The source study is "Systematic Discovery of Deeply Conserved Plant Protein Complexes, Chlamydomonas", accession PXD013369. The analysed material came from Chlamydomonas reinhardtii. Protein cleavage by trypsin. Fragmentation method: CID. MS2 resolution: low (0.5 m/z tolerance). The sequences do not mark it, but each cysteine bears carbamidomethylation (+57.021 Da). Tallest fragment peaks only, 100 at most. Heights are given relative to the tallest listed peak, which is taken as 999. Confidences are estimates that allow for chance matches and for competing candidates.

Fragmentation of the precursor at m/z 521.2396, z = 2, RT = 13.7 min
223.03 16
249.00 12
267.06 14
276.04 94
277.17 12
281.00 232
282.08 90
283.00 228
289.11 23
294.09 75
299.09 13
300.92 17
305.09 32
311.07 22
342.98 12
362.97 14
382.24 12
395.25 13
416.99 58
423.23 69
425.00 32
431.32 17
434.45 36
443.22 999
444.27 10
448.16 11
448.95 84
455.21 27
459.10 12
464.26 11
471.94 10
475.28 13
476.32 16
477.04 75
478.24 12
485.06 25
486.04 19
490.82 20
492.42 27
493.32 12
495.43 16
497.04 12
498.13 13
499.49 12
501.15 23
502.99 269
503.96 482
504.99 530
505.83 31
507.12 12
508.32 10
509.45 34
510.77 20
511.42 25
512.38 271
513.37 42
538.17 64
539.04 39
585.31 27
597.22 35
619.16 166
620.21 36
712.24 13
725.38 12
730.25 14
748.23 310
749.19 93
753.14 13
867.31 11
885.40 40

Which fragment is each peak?
* 289.11 = y_2 +NR
* 416.99 = y_3 +Q
* 503.96 = y_4 +S
* 619.16 = y_5 +D
* 748.23 = y_6 +E
* 885.40 = y_7 +H
* 443.22 = y_7 2+
* 294.09 = b_3 +GVH
* 423.23 = b_4 +E
* 538.17 = b_5 +D
* 276.04 = b_3-H2O
* 597.22 = a_6
* 512.38 = p-H2O 2+
* 620.21 = y_5 iso1
* 749.19 = y_6 iso1

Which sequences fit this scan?
GVHEDSQNR (prob. 99%)